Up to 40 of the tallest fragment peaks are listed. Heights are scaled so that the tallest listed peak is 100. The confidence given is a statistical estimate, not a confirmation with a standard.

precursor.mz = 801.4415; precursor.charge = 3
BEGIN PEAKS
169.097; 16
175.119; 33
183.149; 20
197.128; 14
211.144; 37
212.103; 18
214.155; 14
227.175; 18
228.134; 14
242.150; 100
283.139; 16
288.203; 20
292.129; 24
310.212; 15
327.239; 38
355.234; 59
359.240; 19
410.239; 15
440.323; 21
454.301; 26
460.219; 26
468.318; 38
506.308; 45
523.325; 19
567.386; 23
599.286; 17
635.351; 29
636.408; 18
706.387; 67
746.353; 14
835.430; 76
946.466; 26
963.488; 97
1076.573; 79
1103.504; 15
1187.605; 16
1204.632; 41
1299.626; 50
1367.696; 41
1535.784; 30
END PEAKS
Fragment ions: 169.097 -> internal PA; 175.119 -> y1; 212.103 -> internal NP; 214.155 -> a3; 227.175 -> internal II; 242.150 -> b3; 283.139 -> internal NPA; 288.203 -> y2; 292.129 -> internal YQ; 327.239 -> a4; 355.234 -> b4; 359.240 -> y3; 440.323 -> a5; 460.219 -> internal PAYQ; 468.318 -> b5; 506.308 -> y4; 567.386 -> b6; 635.351 -> y5; 636.408 -> b7-H2O; 706.387 -> y6; 835.430 -> y7; 946.466 -> y8-NH3; 963.488 -> y8; 1076.573 -> y9; 1187.605 -> y10-NH3; 1204.632 -> y10; 1367.696 -> y11; 1535.784 -> y13
Top hit: AGIILVSVNPAYQLQEAEFALR
Confidence: firm, 99%
PTMs: none | Precursor mass error: +0.9 ppm | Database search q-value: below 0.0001 | Source protein: Medium-chain acyl-CoA ligase ACSF2, mitochondrial (ACSF2, E6ZI42) | Protein positions: 102-123 | Precursor neutral mass: 2401.303 Da

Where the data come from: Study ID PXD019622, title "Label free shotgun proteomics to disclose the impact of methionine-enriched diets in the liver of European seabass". Sample origin: Dicentrarchus labrax. Conditions of this sample: material: liver; time: 85 days of feeding. Proteins were proteolysed with trypsin. The mass spectrometer was Q Exactive.